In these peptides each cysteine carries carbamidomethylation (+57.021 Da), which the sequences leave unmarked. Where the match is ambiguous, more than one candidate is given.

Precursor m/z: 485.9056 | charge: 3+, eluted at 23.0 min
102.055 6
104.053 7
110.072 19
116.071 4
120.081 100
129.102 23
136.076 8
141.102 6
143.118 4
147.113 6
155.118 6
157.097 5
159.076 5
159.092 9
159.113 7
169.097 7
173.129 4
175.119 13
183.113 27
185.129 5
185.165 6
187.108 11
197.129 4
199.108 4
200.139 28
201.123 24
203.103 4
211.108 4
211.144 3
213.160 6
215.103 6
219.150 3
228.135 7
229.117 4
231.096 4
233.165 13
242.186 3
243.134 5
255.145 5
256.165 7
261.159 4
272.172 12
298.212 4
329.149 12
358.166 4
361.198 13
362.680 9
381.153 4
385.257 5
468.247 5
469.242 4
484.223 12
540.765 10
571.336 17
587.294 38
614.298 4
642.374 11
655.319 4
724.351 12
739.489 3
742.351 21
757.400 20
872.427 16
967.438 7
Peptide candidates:
1. EVFLNEHPEWR - 99%
PTMs: none; Formula: C67H94N18O19; Error: +0.5 ppm; Share of listed intensity explained: 51%; Bonds covered: 7 of 10; Source protein: Alpha,alpha-trehalose-phosphate synthase [UDP-forming] 56 kDa subunit (TPS1, Q00764); Protein positions: 308-318; Organism: Saccharomyces cerevisiae; Measured neutral mass: 1454.695 Da
Annotated peaks: imm F 120.081 | y4 587.294 | internal LN-CO 200.139 | a2 201.123 | imm H 110.072 | internal FL-CO 233.165 | y1 175.119 | y2 361.198 | y7²⁺ 484.223 | y5 724.351 | y8²⁺ 540.765 | imm W 159.092 | y5²⁺ 362.680 | y7 967.438 | internal LN 228.135 | a1 102.055 | y10-NH3²⁺ 655.319 | b2-H2O 211.108 | internal FL 261.159 | b2 229.117 | y9²⁺ 614.298 | internal NEH 381.153

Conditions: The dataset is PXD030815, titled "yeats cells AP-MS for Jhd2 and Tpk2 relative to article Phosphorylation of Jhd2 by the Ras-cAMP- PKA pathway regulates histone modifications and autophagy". The sample is from Saccharomyces cerevisiae. Recorded for this sample: material: affinity-purified protein complexes from cell lysate; medium: YPD rich medium; time: grown to OD600 1.0; extract: anti-FLAG or IgG bead affinity purification, on-bead trypsin digest. Proteolysis: trypsin. Acquisition: HCD on Q Exactive HF.